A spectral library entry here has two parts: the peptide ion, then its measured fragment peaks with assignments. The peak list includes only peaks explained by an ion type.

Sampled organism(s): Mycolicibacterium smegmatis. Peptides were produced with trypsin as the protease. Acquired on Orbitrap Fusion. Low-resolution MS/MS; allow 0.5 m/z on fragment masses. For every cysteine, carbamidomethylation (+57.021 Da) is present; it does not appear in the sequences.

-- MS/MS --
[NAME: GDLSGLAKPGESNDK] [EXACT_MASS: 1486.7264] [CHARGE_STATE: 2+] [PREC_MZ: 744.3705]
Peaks
(129.1,100) [y1-H2O]
(147.0,44) [y1]
(155.2,18) [b2-H2O]
(244.2,17) [y2-H2O]
(258.1,46) [a3]
(262.0,34) [y2]
(286.2,36) [b3]
(412.2,50) [b5-H2O]
(430.2,36) [b5]
(463.3,44) [y4]
(515.3,19) [a6]
(558.3,34) [y11²⁺]
(601.9,67) [y12²⁺]
(649.3,35) [y6]
(658.3,28) [y13²⁺]
(874.4,81) [y8]
(875.5,31) [y8 iso1]
(945.5,95) [y9]
(946.4,22) [y9 iso1]
(1058.6,37) [y10]
(1115.6,72) [y11]
(1116.6,23) [y11 iso1]
(1202.6,43) [y12]
(1341.6,14) [b14]
Confidence: firm

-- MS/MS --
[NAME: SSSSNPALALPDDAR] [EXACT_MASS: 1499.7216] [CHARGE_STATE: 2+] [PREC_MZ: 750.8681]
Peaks
(147.1,8) [a2]
(175.1,28) [b2 or y1]
(244.2,20) [b3-H2O]
(246.2,63) [y2]
(331.2,11) [b4-H2O]
(361.2,15) [y3]
(446.1,9) [b5-NH3]
(463.3,12) [b5]
(573.3,61) [y5]
(574.3,14) [y5 iso1]
(614.2,12) [b7-NH3]
(686.3,25) [y6]
(687.3,10) [y6 iso1]
(744.5,10) [b8]
(757.5,57) [y7]
(758.3,14) [y7 iso1]
(870.5,31) [y8]
(871.5,12) [y8 iso1]
(941.5,24) [y9]
(1038.6,100) [y10]
(1039.5,20) [y10 iso1]
(1152.6,8) [y11]
Confidence: firm

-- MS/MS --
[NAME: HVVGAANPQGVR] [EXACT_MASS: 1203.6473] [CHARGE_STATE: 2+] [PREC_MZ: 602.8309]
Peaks
(175.1,8) [y1]
(209.2,77) [a2]
(237.2,49) [b2]
(318.2,21) [b3-H2O]
(336.2,8) [b3]
(464.2,2) [b5]
(539.4,10) [y5-NH3]
(540.4,1) [y5-NH3 iso1]
(556.3,7) [y5]
(649.4,2) [b7]
(670.4,3) [y6]
(741.4,5) [y7]
(742.3,2) [y7 iso1]
(812.4,5) [y8]
(813.4,2) [y8 iso1]
(869.5,36) [y9]
(870.5,5) [y9 iso1]
(951.5,4) [y10-NH3]
(968.6,100) [y10]
(969.5,29) [y10 iso1]
(1067.6,19) [y11]
(1068.6,9) [y11 iso1]
Confidence: firm